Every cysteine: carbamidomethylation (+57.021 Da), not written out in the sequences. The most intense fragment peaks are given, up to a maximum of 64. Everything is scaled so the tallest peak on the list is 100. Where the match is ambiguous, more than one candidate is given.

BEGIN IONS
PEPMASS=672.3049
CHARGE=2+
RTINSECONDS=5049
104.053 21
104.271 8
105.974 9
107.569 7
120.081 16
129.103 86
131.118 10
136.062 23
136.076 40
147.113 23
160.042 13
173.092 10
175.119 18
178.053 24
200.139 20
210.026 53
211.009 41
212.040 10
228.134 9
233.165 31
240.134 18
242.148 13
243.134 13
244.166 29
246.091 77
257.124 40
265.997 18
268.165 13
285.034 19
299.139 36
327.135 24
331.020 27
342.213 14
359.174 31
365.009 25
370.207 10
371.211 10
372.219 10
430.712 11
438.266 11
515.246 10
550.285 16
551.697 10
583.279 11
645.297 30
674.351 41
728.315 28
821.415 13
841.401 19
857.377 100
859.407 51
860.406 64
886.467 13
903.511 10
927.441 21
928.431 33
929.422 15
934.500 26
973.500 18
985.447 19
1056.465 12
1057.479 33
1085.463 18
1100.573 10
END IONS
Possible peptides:
* MNIQPDYGSYR | high, 98%
Mods: none; Chemical formula: C58H86N16O19S; Monoisotopic mass: 1342.5976 Da; Precursor mass error: -1.7 ppm; Cleavages seen: 5 of 10; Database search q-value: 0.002
Matched peaks: 857.377 -> y7 | 246.091 -> b2 | 136.076 -> imm(Y) | 359.174 -> b3 | 645.297 -> y5 | 104.053 -> imm(M) | 985.447 -> y8 | 175.119 -> y1

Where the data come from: Organism: Staphylococcus aureus. Conditions of this sample: material: cytoplasmic proteins; method: label-free nanoLC-MS/MS. Protease for the digest: trypsin.